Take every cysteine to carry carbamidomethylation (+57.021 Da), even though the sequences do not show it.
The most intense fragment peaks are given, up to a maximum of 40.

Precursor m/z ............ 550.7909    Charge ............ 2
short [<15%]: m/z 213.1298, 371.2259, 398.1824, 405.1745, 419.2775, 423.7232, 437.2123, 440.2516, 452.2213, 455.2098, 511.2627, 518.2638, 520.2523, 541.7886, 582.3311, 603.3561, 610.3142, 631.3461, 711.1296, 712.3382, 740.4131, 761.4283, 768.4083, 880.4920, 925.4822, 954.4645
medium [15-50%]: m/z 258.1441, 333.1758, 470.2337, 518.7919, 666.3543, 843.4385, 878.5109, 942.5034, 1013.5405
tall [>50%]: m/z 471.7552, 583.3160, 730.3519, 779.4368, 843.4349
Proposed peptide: SAVLM[+15.9949]IHGEK
Confidence: 0.99
Mods: oxidation on M5 | Bond coverage: 8 of 9 | Source protein: Peptidase S15 (Amuc_1801, B2UN08) | Position in protein: 296-305 | Taxon: Akkermansia muciniphila | Observed mass: 1099.567 Da
Peak annotations:
333.18  y3
470.23  y4
583.32  y5
730.35  y6
843.44  y7
942.50  y8
471.76  y8++
1013.54  y9
258.14  b3
371.23  b4
518.26  b5
631.35  b6
768.41  b7
954.46  b9
452.22  y4-H2O
666.35  y6-CH4SO
712.34  y6-H2O
779.44  y7-CH4SO
878.51  y8-CH4SO
925.48  y8-NH3
761.43  b8-CH4SO
740.41  a7
518.79  parent-CH4SO++
541.79  parent-H2O++
398.18  int. M[+15.9949]IH
437.21  int. IHGE

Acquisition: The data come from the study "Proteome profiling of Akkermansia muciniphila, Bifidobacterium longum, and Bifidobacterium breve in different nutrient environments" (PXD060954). Organism(s): Akkermansia muciniphila ATCC BAA-835. Experimental condition: strain: ATCC BAA-835; treatment: monoculture; medium: BHI base medium; material: cell pellet; time: 24 h. Proteolysis: trypsin. Recorded on timsTOF Pro.